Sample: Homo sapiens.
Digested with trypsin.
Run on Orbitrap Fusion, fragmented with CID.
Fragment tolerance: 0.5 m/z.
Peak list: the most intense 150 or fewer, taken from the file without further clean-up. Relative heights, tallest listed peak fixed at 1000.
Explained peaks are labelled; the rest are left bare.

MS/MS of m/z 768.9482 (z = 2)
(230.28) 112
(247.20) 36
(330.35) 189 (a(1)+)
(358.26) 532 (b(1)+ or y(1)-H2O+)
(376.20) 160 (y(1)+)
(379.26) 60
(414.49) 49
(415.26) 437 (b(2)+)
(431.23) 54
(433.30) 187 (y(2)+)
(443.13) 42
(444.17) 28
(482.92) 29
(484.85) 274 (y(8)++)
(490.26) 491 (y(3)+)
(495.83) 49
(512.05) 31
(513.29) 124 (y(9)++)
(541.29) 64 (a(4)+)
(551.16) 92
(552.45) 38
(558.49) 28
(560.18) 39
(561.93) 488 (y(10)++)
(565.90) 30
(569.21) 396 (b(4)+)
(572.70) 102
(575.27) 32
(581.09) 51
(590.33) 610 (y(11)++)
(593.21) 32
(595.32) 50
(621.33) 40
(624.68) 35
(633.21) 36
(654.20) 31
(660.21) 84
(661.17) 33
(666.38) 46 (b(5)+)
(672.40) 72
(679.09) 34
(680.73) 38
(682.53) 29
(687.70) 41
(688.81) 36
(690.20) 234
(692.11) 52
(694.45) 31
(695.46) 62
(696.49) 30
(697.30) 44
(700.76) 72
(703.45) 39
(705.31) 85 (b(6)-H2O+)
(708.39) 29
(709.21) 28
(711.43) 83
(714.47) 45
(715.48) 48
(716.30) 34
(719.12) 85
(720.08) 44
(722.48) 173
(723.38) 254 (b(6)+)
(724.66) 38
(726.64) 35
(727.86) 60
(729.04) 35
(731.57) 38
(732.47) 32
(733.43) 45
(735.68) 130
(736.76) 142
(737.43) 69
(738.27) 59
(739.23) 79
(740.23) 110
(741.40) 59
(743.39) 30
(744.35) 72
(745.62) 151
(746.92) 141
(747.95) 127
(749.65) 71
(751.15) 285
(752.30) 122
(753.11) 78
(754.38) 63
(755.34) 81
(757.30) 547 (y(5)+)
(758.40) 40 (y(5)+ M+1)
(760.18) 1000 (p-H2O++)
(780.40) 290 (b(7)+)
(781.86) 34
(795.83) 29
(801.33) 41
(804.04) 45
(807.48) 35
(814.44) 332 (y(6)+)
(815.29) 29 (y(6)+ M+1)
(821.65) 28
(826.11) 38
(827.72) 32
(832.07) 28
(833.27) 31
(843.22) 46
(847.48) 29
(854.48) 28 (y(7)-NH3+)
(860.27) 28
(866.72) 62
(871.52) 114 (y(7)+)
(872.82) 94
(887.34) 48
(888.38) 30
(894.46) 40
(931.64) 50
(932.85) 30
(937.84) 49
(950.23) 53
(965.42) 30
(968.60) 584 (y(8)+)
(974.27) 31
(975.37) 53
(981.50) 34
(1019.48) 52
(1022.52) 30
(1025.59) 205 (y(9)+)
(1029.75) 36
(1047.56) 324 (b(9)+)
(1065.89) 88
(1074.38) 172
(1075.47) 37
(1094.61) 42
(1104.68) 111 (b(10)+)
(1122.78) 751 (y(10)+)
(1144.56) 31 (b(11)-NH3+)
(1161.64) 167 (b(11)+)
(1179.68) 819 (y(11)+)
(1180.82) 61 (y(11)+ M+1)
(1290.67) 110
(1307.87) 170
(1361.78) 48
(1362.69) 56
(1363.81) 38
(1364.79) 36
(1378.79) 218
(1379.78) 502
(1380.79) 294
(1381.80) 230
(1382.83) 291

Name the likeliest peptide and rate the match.
(tmt)-QGPGPGGPK(ac)GGK(tmt) (confident)

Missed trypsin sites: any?
Zero.

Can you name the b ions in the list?
b2, b4, b5, b6, b7, b9, b10 and b11.

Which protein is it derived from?
Splicing factor, proline- and glutamine-rich (SFPQ, P23246), residues 200 to 211.

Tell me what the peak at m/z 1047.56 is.
m/z 1047.56 represents b(9)+, namely the first 9 residues (QGPGPGGPK), charge 1+.